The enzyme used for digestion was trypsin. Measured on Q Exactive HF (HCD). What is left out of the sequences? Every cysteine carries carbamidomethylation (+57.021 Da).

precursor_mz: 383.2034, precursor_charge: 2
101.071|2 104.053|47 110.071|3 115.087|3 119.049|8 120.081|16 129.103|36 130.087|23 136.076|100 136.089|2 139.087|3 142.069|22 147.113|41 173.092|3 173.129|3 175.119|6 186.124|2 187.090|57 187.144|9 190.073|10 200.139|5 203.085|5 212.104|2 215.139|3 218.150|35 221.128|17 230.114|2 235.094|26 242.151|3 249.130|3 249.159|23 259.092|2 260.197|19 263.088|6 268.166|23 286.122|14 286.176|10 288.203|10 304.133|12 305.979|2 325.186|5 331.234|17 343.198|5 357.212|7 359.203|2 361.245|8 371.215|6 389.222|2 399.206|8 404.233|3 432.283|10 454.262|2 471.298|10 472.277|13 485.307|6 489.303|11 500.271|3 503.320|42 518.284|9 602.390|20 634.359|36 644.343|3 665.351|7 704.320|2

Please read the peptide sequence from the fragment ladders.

The neutral mass is 764.392 Da for the 2+ precursor at m/z 383.2034.

Reading the y ions from the C-terminus, with water plus a proton (19.018) as the start:
y1 147.113: +128.095 = K
y2 218.150: +71.037 = A
y3 331.234: +113.084 = L/I
y4 432.283: +101.049 = T
y5 503.320: +71.037 = A
y6 634.359: +131.039 = M
Remainder from the last y ion to MH+: 131.04 = M

The match is MMATIAK (calculated mass 764.392 Da). Telling L from I takes more than these masses.

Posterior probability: 99%
Peak assignments: imm(M) 104.05, y5 503.32, y1 147.11, y1-H2O 129.10, y6 634.36, y2 218.15, a2 235.09, ATI-H2O internal 268.17, y1-NH3 130.09, y3 331.23, MAT-H2O internal 286.12, MAT internal 304.13, ATI internal 286.18, y4 432.28, ATIA internal 357.21, y5-H2O 485.31, b2 263.09, y2-H2O 200.14